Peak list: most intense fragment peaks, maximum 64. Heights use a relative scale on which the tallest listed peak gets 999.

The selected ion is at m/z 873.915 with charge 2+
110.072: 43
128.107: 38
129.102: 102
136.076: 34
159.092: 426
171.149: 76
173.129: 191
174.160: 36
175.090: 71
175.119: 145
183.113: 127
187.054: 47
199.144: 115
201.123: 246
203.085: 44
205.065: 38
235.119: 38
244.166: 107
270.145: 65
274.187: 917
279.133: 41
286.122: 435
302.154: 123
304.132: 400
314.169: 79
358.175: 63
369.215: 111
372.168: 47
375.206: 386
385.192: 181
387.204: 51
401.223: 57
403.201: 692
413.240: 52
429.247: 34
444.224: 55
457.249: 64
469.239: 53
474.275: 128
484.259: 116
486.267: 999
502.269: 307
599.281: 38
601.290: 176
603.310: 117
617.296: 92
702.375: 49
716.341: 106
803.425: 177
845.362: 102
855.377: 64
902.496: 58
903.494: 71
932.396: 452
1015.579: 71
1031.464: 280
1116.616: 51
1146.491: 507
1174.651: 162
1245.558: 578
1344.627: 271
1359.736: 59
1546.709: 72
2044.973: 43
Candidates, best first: {"VTCVVVDVSEDDPDVR": "almost certain, 99%"}
Chemical formula: C72H119N19O29S | Calculated monoisotopic mass: 1745.8142 Da | Protein match: MAb 110 heavy chain (HC, A0A0F7QZE4) | Precursor neutral mass: 1745.815 Da | Order not shown by the fragments: V1-T2, E10-D11, P13-D14
Assigned peaks: 171.149 is internal VV-CO | 173.129 is a2 | 175.090 is internal CV-CO | 175.119 is y1 | 183.113 is b2-H2O | 187.054 is internal TC-H2O | 199.144 is internal VV | 201.123 is b2 | 203.085 is internal CV | 205.065 is internal TC | 274.187 is y2 | 286.122 is b3-H2O | 302.154 is internal CVV | 304.132 is b3 | 314.169 is internal VVD | 375.206 is a4 | 385.192 is b4-H2O | 401.223 is internal CVVV | 403.201 is b4 | 413.240 is internal VVVD | 469.239 is y4-NH3 | 474.275 is a5 | 484.259 is b5-H2O | 486.267 is y4 | 502.269 is b5 | 601.290 is y5 | 845.362 is y7 | 932.396 is y8 | 1031.464 is y9 | 1146.491 is y10 | 1245.558 is y11 | 1344.627 is y12 | 1546.709 is y14

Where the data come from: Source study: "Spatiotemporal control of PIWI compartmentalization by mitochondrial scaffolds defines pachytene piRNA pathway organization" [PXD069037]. Organism(s): Mus musculus. Conditions of this sample: material: testis; genotype: wild type; time: adult; extract: immunoprecipitate. The proteins underwent trypsin digestion. Acquisition was done on Q Exactive. Multiply charged fragments may be listed at their singly charged m/z, since the data were charge-deconvoluted.